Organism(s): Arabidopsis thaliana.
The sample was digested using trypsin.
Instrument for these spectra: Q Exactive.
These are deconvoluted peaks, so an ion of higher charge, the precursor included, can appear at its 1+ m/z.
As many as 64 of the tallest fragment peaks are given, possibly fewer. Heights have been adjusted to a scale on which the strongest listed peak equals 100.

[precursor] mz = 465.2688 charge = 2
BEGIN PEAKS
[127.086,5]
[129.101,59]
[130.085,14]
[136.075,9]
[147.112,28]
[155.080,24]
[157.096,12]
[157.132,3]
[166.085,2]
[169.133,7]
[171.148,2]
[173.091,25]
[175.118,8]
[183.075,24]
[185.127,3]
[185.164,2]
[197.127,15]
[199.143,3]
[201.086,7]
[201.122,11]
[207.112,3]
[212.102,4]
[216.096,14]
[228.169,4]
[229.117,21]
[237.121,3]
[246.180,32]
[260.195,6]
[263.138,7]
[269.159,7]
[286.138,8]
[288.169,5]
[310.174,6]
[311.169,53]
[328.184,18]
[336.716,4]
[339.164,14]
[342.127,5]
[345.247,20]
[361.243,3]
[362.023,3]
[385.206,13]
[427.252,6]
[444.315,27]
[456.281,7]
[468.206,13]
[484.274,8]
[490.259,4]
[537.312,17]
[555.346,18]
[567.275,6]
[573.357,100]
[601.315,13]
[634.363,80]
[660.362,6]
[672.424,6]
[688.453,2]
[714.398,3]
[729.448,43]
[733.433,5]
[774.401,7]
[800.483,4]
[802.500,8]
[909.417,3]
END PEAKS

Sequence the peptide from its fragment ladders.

The precursor's neutral mass is 928.523 Da, given m/z 465.2688 and charge 2+.

y ladder as read from the C-terminus, with water plus a proton (19.018) as the base:
y1 147.112: +128.094 = K
y2 246.180: +99.068 = V
y3 345.247: +99.067 = V
y4 444.315: +99.068 = V
y5 573.357: +129.042 = E
y6 672.424: +99.067 = V
y7 729.448: +57.024 = G
y8 800.483: +71.035 = A
Gap between the last y ion and the whole peptide (MH+): 129.05 = E

With a calculated mass of 928.523 Da, EAGVEVVVK is the matched peptide.

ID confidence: almost certain
Peak identities: y1 at 147.112, y2 at 246.180, y3 at 345.247, y4 at 444.315, y5 at 573.357, y6 at 672.424, y6^2 at 336.716, y7 at 729.448, y8 at 800.483, b2 at 201.086, y1-H2O at 129.101, y1-NH3 at 130.085, y2-H2O at 228.169, y5-H2O at 555.346, b2-H2O at 183.075, b4-H2O at 339.164, b5-H2O at 468.206, b6-H2O at 567.275, a2 at 173.091, internal GV at 157.096, internal VV-CO at 171.148, internal VV at 199.143, internal VE-CO at 201.122, internal VE at 229.117, internal GVE at 286.138, internal VEV-H2O at 310.174, internal VEV at 328.184, internal GVEV at 385.206, internal VEVV at 427.252